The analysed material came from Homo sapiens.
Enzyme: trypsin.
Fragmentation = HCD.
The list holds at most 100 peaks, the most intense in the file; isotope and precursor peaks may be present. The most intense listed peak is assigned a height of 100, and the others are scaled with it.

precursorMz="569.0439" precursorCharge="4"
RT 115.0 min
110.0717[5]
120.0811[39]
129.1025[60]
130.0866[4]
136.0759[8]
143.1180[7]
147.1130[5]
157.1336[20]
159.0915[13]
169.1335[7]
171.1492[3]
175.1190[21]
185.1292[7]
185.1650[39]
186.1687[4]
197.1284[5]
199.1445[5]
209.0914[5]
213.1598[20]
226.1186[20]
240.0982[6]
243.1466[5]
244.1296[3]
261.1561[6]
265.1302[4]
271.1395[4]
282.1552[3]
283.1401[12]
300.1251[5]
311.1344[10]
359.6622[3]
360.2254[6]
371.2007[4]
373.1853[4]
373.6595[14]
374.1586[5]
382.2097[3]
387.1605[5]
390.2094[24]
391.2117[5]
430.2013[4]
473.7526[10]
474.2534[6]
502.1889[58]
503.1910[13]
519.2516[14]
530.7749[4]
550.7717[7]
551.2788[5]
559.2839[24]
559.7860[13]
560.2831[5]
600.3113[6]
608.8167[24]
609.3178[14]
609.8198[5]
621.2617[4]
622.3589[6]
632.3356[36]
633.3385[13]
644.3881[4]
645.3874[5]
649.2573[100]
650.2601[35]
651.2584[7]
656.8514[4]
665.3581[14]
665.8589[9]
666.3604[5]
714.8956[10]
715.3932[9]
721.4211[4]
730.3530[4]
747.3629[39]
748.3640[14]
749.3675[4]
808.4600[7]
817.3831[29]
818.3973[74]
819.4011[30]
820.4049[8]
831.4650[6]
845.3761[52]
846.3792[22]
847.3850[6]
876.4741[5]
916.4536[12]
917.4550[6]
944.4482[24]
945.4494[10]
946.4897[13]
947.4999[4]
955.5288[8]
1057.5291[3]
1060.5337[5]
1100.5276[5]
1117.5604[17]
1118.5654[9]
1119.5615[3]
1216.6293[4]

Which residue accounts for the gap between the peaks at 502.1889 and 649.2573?
Delta = 147.0684; match: phenylalanine (F) (residue mass 147.0684).

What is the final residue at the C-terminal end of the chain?
Arginine, i.e. R.

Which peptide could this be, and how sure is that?
DRDDFPVVLVGNKADLESQR
P(correct): 99%

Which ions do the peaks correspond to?
175.1190: y1, 390.2094: y3, 519.2516: y4, 632.3356: y5, 747.3629: y6, 818.3973: y7, 946.4897: y8, 473.7526: y8²⁺, 1060.5337: y9, 530.7749: y9²⁺, 1117.5604: y10, 559.2839: y10²⁺, 1216.6293: y11, 608.8167: y11²⁺, 665.3581: y12²⁺, 714.8956: y13²⁺, 387.1605: b3, 502.1889: b4, 649.2573: b5, 373.6595: b6²⁺, 845.3761: b7, 944.4482: b8, 1057.5291: b9, 1100.5276: y10-NH3, 550.7717: y10-NH3²⁺, 600.3113: y11-NH3²⁺, 656.8514: y12-NH3²⁺, 621.2617: a5, 817.3831: a7, 916.4536: a8, 169.1335: internal PV-CO, 171.1492: internal VV-CO, 185.1650: internal VL-CO, 197.1284: internal PV, 199.1445: internal VV, 213.1598: internal VL, 243.1466: internal NK, 271.1395: internal VGN, 371.2007: internal GNKA, 120.0811: immonium F, 186.1687: internal VL-CO M+1, 374.1586: b6²⁺ M+1, 391.2117: y3 M+1, 474.2534: y8²⁺ M+1, 503.1910: b4 M+1, 551.2788: y10-NH3²⁺ M+1, 559.7860: y10²⁺ M+1, 560.2831: y10²⁺ M+2, 609.3178: y11²⁺ M+1, 609.8198: y11²⁺ M+2, 633.3385: y5 M+1, 650.2601: b5 M+1, 651.2584: b5 M+2, 665.8589: y12²⁺ M+1, 666.3604: y12²⁺ M+2, 715.3932: y13²⁺ M+1, 748.3640: y6 M+1, 749.3675: y6 M+2, 819.4011: y7 M+1, 820.4049: y7 M+2, 846.3792: b7 M+1, 847.3850: b7 M+2, 917.4550: a8 M+1, 945.4494: b8 M+1, 947.4999: y8 M+1, 1118.5654: y10 M+1, 1119.5615: y10 M+2

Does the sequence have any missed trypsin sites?
2 (after R2 and K13).

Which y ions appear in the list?
y1, y3, y4, y5, y6, y7, y8, y9, y10, y11, y12 and y13.

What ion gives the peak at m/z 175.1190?
The identity of the m/z 175.1190 peak is y1: the last residue (R), charge 1+.

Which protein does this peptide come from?
Ras-related protein R-Ras (RRAS, P10301), residues 131 to 150.